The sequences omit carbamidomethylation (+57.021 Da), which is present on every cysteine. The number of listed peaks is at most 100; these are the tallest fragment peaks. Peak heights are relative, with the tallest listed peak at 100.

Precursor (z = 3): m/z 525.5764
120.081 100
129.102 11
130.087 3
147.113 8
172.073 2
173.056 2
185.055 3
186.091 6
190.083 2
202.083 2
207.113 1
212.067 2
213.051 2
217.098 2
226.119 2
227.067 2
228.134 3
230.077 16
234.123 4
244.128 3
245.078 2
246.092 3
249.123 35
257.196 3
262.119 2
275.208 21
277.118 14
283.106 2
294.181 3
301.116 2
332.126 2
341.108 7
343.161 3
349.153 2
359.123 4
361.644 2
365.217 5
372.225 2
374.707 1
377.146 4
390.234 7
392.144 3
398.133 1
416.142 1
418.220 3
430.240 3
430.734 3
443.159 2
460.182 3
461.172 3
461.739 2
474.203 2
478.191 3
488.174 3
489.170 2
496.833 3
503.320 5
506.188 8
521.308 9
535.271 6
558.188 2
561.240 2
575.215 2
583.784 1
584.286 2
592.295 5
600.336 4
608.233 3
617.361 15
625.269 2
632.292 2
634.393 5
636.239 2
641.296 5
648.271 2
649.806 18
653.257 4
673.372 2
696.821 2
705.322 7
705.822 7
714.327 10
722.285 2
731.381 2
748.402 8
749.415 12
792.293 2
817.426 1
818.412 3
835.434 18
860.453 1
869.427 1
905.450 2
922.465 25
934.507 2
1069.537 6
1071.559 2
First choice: FEDNFSSMNLDKK (near certain)
Mods: none; Elemental formula: C68H103N17O24S; Backbone bonds with an ion: 12 of 12; Source protein: Inositol polyphosphate 5-phosphatase OCRL (OCRL, Q01968); Measured neutral mass: 1573.707 Da; Order taken from the database: none
Identified fragments:
120.081  imm F
129.102  y1-H2O
130.087  y1-NH3
147.113  y1
202.083  int DN-CO
227.067  int ED-H2O
228.134  int NL
230.077  int DN
234.123  int NF-CO
244.128  int DK
245.078  int ED
246.092  int MN
249.123  a2
257.196  y2-H2O
262.119  int NF
275.208  y2
277.118  b2
343.161  int NLD
349.153  int NFS
372.225  y3-H2O
374.707  y6^2+
377.146  int DNF
390.234  y3
392.144  b3
418.220  y7^2+
461.739  y8^2+
474.203  int MNLD
478.191  a4
488.174  b4-H2O
503.320  y4
506.188  b4
535.271  y9^2+
583.784  y10-NH3^2+
584.286  y10-NH3^2+ 13C
592.295  y10^2+
600.336  y5-NH3
617.361  y5
641.296  y11-NH3^2+
649.806  y11^2+
653.257  b5
705.322  y12-H2O^2+
705.822  y12-H2O^2+ 13C
714.327  y12^2+
722.285  b6-H2O
731.381  y6-NH3
748.402  y6
817.426  y7-H2O
818.412  y7-NH3
835.434  y7
922.465  y8
1069.537  y9

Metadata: Organism of origin: Homo sapiens. Spectra were acquired by HCD fragmentation.